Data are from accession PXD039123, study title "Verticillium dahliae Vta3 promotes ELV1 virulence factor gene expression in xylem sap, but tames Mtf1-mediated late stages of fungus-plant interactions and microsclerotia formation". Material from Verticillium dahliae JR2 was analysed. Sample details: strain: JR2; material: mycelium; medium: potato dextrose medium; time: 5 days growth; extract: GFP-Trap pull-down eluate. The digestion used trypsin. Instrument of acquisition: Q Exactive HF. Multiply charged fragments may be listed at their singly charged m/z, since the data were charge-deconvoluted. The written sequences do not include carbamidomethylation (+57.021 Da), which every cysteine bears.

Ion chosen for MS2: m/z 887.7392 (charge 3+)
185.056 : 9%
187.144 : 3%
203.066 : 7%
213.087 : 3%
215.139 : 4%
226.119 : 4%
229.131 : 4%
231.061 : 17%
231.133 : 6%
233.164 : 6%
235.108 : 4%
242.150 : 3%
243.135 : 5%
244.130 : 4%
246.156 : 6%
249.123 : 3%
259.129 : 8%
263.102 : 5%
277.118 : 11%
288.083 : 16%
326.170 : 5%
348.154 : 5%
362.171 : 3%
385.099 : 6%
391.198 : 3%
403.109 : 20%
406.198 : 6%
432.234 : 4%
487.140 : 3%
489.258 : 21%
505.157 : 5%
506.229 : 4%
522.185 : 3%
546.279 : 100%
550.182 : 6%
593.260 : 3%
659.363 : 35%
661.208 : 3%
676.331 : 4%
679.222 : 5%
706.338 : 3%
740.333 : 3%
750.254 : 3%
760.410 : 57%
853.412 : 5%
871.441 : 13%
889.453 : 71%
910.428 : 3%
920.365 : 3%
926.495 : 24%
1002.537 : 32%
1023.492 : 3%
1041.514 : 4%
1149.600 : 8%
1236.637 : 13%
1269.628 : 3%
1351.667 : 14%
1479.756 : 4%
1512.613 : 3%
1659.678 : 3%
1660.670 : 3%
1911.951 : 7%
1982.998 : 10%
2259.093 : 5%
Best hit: DDGDFEAGLFDKDSFIETLGGWAR
Certainty: 99%
PTMs: none
Cleavages seen: 19 of 23
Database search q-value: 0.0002
Measured neutral mass: 2660.196 Da
Residues whose order the peaks leave open: G8-L9, F10-D11, A23-R24
Labelled peaks:
* 546.279 = y5
* 889.453 = y8
* 760.410 = y7
* 659.363 = y6
* 1002.537 = y9
* 489.258 = y4
* 403.109 = b4
* 231.061 = b2
* 288.083 = b3
* 1351.667 = y12
* 871.441 = y15^2+
* 1236.637 = y11
* 277.118 = internal FE
* 1982.998 = y18
* 1149.600 = y10
* 203.066 = a2
* 1911.951 = y17
* 385.099 = b4-H2O
* 246.156 = y2
* 550.182 = b5
* 679.222 = b6
* 263.102 = internal DF
* 348.154 = internal FEA
* 2259.093 = y20
* 243.135 = internal IE
* 1479.756 = y13
* 432.234 = y3
* 244.130 = internal DK
* 235.108 = internal SF
* 676.331 = y12^2+
* 215.139 = internal TL
* 229.131 = y2-NH3
* 750.254 = b7
* 249.123 = internal FE-CO
* 522.185 = a5
* 1660.670 = b15 13C
* 1512.613 = b14
* 187.144 = internal TL-CO
* 242.150 = internal AGL
* 920.365 = b9
* 391.198 = internal FDK
* 661.208 = b6-H2O
* 1659.678 = b15